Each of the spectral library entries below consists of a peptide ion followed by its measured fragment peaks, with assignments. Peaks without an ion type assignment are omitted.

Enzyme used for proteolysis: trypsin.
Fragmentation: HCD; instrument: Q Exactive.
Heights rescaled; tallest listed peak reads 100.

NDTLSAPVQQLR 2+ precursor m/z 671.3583
1112.644 (9) y10
1011.594 (24) y9
898.509 (82) y8
811.478 (29) y7
740.440 (100) y6
547.821 (5) y10-H2O++
544.321 (5) y4
531.243 (5) b5
426.200 (15) b4-H2O
331.124 (21) b3
313.114 (39) b3-H2O
288.203 (6) y2
271.176 (16) y2-NH3
230.077 (31) b2
215.139 (5) int. TL
202.083 (6) a2
187.144 (7) int. TL-CO
175.119 (47) y1
158.092 (5) y1-NH3
How sure: confident

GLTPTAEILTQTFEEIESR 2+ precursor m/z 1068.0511
1863.929 (19) y16
1665.832 (15) y14
1594.806 (42) y13
1465.751 (44) y12
1352.667 (95) y11
1239.582 (100) y10
1138.534 (39) y9
1121.513 (9) y9-NH3
1010.477 (47) y8
932.469 (39) y16++
923.462 (15) y16-H2O++
909.429 (27) y7
896.508 (11) b9
878.498 (10) b9-H2O
783.424 (21) b8
765.413 (18) b8-H2O
762.362 (17) y6
670.339 (16) b7
652.329 (19) b7-H2O
633.319 (16) y5
625.355 (21) int. PTAEIL
541.297 (10) b6
523.288 (14) b6-H2O
512.271 (34) int. PTAEI
504.279 (16) y4
399.186 (41) int. PTAE
391.193 (28) y3
272.160 (14) b3
270.144 (10) int. PTA
262.150 (23) y2
252.134 (10) int. PTA-H2O
199.107 (11) int. TP
175.119 (10) y1
171.112 (18) b2
How sure: confident

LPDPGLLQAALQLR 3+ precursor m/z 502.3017
905.510 (11) b9
834.471 (16) b8
799.478 (26) y7
782.455 (19) y7-NH3
706.414 (38) b7
671.419 (100) y6
600.382 (65) y5
593.328 (88) b6
565.338 (13) a6
529.345 (70) y4
480.246 (18) b5
416.260 (42) y3
381.250 (18) int. PGLL
288.202 (20) y2
271.177 (19) y2-NH3
268.165 (17) int. PGL
265.177 (11) y4++
242.149 (20) int. LQ
211.145 (10) b2
185.129 (11) int. AL
175.119 (48) y1
157.134 (12) int. AL-CO
How sure: confident